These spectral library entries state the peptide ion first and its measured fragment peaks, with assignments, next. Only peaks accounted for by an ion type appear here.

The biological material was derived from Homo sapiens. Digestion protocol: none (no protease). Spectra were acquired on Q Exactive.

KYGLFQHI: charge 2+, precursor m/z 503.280
(877.451 5) [y7+] (737.390 2) [b6+] (720.367 2) [b6-NH3+] (714.387 6) [y6+] (544.287 3) [y4+]
(413.191 1) [internal-FQH] (397.217 2) [y3+] (380.191 5) [y3-NH3+] (379.208 3) [y3-H2O+] (334.173 3) [internal-YGL]
(318.178 2) [internal-GLF] (292.164 2) [b2+] (274.154 2) [b2-H2O+] (269.159 27) [y2+] (251.149 3) [y2-H2O+]
(136.075 23) [imm(Y)] (132.101 3) [y1+] (120.080 12) [imm(F)] (110.071 48) [imm(H)] (101.107 5) [a1+]
(101.071 5) [imm(Q)] (86.096 30) [imm(L/I)] (84.081 100) [imm(K-NH3)] (84.044 5) [imm(Q-NH3)]
Match confidence: 0.99